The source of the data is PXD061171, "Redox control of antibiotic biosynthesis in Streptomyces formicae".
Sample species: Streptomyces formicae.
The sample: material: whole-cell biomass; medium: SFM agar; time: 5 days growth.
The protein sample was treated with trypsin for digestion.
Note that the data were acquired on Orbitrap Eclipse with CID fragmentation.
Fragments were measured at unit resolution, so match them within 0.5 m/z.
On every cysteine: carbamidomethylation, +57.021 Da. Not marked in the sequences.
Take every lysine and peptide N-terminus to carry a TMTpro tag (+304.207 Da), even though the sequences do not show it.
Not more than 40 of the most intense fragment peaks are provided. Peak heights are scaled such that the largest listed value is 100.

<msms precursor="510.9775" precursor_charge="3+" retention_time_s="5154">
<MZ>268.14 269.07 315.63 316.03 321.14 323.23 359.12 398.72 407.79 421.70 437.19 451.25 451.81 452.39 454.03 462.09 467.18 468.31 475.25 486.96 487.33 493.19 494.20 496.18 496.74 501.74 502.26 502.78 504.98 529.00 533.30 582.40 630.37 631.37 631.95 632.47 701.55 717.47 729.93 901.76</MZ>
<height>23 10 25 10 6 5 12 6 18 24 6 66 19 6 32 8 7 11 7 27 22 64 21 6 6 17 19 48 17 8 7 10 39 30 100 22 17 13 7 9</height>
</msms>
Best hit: ILLGLSPATEGR
Confidence: 0.90
Other possibilities: none
Mods: only the fixed ones
Elemental formula: C62[13C]7H120N16[15N]2O20
Calculated mass: 1529.9102 Da
Measured neutral mass: 1529.911 Da
Explained peaks: 451.25 b6^2+, 630.37 y6, 315.63 y6^2+, 504.98 p-18^3+, 701.55 b4, 717.47 y7, 359.12 y7^2+, 901.76 b6, 462.09 y4, 533.30 y5